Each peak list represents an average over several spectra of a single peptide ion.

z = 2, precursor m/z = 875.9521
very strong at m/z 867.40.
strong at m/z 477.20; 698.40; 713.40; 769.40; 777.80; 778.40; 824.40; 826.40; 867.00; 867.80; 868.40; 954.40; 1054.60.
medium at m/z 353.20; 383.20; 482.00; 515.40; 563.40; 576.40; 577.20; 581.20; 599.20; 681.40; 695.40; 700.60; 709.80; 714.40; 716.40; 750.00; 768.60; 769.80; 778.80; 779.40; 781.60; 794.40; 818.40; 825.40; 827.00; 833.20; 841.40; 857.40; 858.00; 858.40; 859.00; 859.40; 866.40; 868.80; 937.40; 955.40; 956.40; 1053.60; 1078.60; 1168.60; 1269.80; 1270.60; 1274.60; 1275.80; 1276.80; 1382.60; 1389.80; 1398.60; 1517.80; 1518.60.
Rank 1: VPGVETDVLQHVNESK
Certainty: firm, 99%
Next best: nothing close
Mods: none
Monoisotopic mass: 1749.8897 Da
Cleavages seen: 12 of 15
Stretches of unproven order: G3-V4, N13-E14, S15-K16
Fragment matches: b4 = 353.20, y4 = 477.20, y5 = 576.40, y6-18 = 695.40, b7 = 698.40, y6 = 713.40, y6 M+1 = 714.40, y14^2 = 777.80, y7-17 = 824.40, y7-17 M+1 = 825.40, y15^2 = 826.40, y7 = 841.40, parent-18^2 = 867.40, y8 = 954.40, y8 M+1 = 955.40, y9 = 1053.60, y10 = 1168.60, y11 = 1269.80, b12 = 1274.60, y12 = 1398.60, b14 = 1517.80

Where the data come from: The sample was sourced from Danio rerio. The spectra were recorded with CID fragmentation. Fragment tolerance: 0.5 m/z.